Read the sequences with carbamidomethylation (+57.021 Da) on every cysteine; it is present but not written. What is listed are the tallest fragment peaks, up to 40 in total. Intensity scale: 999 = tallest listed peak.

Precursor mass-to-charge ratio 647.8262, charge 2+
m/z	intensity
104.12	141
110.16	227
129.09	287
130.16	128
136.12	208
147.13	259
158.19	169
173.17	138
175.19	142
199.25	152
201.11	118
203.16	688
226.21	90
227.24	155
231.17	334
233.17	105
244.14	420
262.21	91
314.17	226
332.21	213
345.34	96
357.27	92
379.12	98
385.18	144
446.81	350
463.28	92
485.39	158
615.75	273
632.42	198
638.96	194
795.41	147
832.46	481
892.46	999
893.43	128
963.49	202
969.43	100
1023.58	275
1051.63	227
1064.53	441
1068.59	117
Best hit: MVTAPYSAEGIR [secure]
PTMs: none
Elemental formula: C56H91N15O18S
Calculated monoisotopic mass: 1293.6387 Da
Explained intensity: 52%
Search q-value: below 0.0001
Source protein: Uncharacterized protein (SPN3US_0056, G5DEE9)
Protein positions: 130-141
Observed mass: 1293.638 Da
Residues the ladder does not order: M1-V2, S7-E9, G10-I11
Peak labels:
| m/z | ion |
|---|---|
| 136.12 | Y immonium |
| 175.19 | y1 |
| 203.16 | a2 |
| 231.17 | b2 |
| 314.17 | b3-H2O |
| 332.21 | b3 |
| 345.34 | y3 |
| 385.18 | b4-H2O |
| 446.81 | y8²⁺ |
| 632.42 | y6 |
| 638.96 | parent-H2O²⁺ |
| 795.41 | y7 |
| 892.46 | y8 |
| 893.43 | y8 iso1 |
| 963.49 | y9 |
| 1064.53 | y10 |

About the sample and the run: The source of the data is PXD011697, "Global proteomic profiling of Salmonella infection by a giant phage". The specimen is from Salmonella phage SPN3US. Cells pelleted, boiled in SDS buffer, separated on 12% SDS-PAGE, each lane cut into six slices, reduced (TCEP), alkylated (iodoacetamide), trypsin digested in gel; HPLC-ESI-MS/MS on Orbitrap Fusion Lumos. Recorded for this sample: material: cells; medium: M9CA medium with glucose. Digested with trypsin. Acquisition was done on Orbitrap Fusion Lumos. Expect fragment mass errors of up to 0.5 m/z.